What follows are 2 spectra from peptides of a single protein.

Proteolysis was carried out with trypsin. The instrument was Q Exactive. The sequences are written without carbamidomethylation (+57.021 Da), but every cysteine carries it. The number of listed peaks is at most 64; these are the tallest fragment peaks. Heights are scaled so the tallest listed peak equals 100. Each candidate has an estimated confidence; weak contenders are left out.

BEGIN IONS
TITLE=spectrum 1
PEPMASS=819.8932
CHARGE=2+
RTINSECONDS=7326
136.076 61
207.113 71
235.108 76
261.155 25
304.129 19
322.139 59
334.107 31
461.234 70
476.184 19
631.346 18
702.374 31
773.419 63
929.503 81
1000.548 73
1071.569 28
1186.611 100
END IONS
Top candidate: YASMDAAGVAAAVAENK (confidence 99%)
Assignments:
ion	m/z
y2	261.16
y4	461.23
y6	631.35
y7	702.37
y8	773.42
y10	929.50
y11	1000.55
y12	1071.57
y13	1186.61
b2	235.11
b3	322.14
b3-H2O	304.13
a2	207.11
internal SMD	334.11
Y immonium	136.08

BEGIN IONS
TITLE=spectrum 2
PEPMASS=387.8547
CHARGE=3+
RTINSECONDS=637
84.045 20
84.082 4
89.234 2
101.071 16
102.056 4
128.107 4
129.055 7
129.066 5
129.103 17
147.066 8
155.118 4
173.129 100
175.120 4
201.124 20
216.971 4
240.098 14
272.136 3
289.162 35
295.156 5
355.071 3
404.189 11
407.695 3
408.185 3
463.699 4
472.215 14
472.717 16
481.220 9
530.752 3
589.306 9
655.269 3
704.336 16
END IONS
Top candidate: TVEQDGKDNR (confidence 99%)
Assignments:
ion	m/z
y1	175.12
y2	289.16
y3	404.19
y5	589.31
y5++	295.16
y6	704.34
y8++	481.22
y9++	530.75
b2	201.12
y2-NH3	272.14
y7-H2O++	407.70
y7-NH3++	408.19
y8-H2O++	472.22
a2	173.13
E-H2O immonium	84.05
K-NH3 immonium	84.08
Q immonium	101.07
E immonium	102.06
y8-H2O++ M+1	472.72

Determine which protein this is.
methionine adenosyltransferase (AMS1, B8BY55, Thalassiosira pseudonana).

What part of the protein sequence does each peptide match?
TVEQDGKDNR (216-225), YASMDAAGVAAAVAENK (440-456).

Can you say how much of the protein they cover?
Out of 465 residues, 27; that is 6%.